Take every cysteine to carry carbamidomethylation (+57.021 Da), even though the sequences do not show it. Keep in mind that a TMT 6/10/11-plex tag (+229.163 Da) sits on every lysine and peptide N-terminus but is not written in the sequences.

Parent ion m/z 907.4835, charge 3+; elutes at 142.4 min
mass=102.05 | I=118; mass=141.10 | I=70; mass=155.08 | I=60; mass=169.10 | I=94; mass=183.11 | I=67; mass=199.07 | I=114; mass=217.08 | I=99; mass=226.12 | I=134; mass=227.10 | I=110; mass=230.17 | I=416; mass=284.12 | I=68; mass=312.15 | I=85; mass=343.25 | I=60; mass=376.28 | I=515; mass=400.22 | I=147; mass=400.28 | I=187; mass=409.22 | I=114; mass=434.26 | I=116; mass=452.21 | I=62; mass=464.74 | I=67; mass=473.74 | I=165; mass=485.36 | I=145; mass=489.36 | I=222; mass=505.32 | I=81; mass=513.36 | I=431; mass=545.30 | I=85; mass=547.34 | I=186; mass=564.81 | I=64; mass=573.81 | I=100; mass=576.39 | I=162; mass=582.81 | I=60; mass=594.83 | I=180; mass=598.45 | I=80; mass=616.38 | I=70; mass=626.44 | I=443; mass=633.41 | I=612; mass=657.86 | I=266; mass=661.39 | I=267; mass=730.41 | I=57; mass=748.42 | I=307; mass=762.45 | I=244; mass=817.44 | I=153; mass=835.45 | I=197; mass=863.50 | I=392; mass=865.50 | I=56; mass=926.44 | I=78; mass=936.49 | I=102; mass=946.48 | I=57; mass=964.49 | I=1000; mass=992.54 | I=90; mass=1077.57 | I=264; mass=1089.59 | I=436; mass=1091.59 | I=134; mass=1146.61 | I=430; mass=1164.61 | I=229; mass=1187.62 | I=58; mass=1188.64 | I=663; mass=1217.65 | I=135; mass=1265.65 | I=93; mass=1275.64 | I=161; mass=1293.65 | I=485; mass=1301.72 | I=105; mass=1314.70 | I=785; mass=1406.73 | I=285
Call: GFLNSSELSELPAGPETEGSLK
Certainty: 99%
Mods: only the fixed ones; Formula: C114[13C]8H196N26[15N]2O41; Precursor error: -1.3 ppm; Intensity explained: 74%; Bond coverage: 20 of 21; Protein: Elongation factor Ts, mitochondrial (TSFM, A0ABI7X906); Location: 202-223; Protein's organism: Felis catus; Measured neutral mass: 2719.429 Da; Stretches of unproven order: G1-F2
Interpreted peaks: 964.49: b7; 1314.70: y11; 633.41: y4; 376.28: y1; 1293.65: b10; 1089.59: y8; 1146.61: y9; 230.17: whole tag; 863.50: y6; 748.42: b5; 1406.73: b11; 661.39: b4; 657.86: y11^2; 1077.57: b8; 762.45: y5; 1164.61: b9; 489.36: y2; 835.45: b6; 547.34: b3; 576.39: y3; 1275.64: b10-H2O; 817.44: b6-H2O; 1217.65: y10; 226.12: internal-PAG; 102.05: Imm-E; 434.26: b2; 199.07: internal-SE-H2O; 227.10: internal-PE; 936.49: a7; 573.81: y9^2; 217.08: internal-SE; 169.10: internal-PA; 1265.65: a10; 992.54: y7; 545.30: y8^2; 141.10: internal-PA-CO; 284.12: internal-GPE; 564.81: y9-H2O^2; 452.21: internal-PAGPE; 155.08: internal-GP; 946.48: b7-H2O; 730.41: b5-H2O

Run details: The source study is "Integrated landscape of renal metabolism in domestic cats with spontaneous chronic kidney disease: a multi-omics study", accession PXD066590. Derived from Felis catus. Sample details: material: kidney cortex. Cleavage enzyme: trypsin. Recorded on Orbitrap Fusion Lumos.